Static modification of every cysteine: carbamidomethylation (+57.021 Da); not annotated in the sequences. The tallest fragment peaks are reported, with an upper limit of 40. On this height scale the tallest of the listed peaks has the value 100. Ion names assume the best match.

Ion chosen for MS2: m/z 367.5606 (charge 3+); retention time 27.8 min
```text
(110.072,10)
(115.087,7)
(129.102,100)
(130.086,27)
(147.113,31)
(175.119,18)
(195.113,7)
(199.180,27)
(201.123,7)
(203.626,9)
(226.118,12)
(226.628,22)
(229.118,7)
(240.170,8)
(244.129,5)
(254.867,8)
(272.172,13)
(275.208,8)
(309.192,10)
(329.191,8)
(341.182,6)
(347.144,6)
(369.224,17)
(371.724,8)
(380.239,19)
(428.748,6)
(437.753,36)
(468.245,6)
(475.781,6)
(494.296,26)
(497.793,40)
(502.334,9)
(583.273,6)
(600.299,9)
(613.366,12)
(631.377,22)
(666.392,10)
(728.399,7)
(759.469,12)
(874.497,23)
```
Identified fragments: 129.10 = y(1)-H2O+ | 130.09 = y(1)-NH3+ | 147.11 = y(1)+ | 199.18 = a(2)+ | 201.12 = internal ID-CO | 229.12 = internal ID | 244.13 = internal DK | 275.21 = y(2)+ | 371.72 = y(6)-NH3++ | 380.24 = y(6)++ | 428.75 = y(7)-H2O++ | 437.75 = y(7)++ | 494.30 = y(8)++ | 502.33 = y(4)+ | 613.37 = y(5)-H2O+ | 631.38 = y(5)+ | 759.47 = y(6)+ | 874.50 = y(7)+
Match: IIDKENLKK
Certainty: very strong
Modified residues: none
Molecular formula: C49H89N13O15
Calculated monoisotopic mass: 1099.6601 Da
Error: -0.1 ppm
Matched intensity: 61%
Backbone bonds with an ion: 7 of 8
Protein match: EF-hand calcium-binding domain-containing protein 5 (EFCAB5, A4FU69)
Residues: 133-141
Protein's organism: Homo sapiens
Residues whose order the peaks leave open: N6-L7

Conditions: The analysed material came from Homo sapiens. Sample conditions: material: ejaculated spermatozoa. For digestion, trypsin was used. Fragmentation = HCD.